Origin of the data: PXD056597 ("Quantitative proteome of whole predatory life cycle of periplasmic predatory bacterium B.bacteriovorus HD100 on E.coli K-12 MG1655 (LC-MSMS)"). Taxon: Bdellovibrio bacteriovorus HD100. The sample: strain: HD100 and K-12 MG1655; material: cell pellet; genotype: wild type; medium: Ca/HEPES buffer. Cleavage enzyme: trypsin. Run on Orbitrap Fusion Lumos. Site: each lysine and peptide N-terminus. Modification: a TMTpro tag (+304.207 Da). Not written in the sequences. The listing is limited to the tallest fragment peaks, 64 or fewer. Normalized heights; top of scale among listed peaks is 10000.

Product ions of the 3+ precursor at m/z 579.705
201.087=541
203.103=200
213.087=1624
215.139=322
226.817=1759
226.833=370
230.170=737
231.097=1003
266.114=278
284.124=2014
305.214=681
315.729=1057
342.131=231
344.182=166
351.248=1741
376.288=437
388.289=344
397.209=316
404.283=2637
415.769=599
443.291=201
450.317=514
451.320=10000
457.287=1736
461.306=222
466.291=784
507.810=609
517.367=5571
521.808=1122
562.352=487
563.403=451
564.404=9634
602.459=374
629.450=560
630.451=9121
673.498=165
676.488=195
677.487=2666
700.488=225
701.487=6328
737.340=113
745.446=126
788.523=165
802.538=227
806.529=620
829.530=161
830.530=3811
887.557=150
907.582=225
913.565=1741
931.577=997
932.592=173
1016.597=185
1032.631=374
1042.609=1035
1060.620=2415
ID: VILAETEILK, probability 99%
Elemental formula: C68[13C]14H143N13[15N]4O22
Explained intensity: 78%
Protein: Uncharacterized protein (Bd3345, Q6MI31)
Residues: 275-284
Precursor neutral mass: 1736.093 Da
Residues the ladder does not order: none
Matched peaks: y(1) at 451.320, y(2) at 564.404, b(3) at 630.451, b(4) at 701.487, b(2) at 517.367, b(5) at 830.530, y(3) at 677.487, b(1) at 404.283, b(7) at 1060.620, b(6)-H2O at 913.565, internal ET-H2O at 213.087, b(7)-H2O at 1042.609, internal ET at 231.097, b(6) at 931.577, tag ion at 305.214, y(4) at 806.529, internal AE at 201.087, a(1) at 376.288, a(3) at 602.459, a(7) at 1032.631, a(5) at 802.538, y(5) at 907.582, internal ET-CO at 203.103, internal TEI at 344.182, y(4)-H2O at 788.523, a(4) at 673.498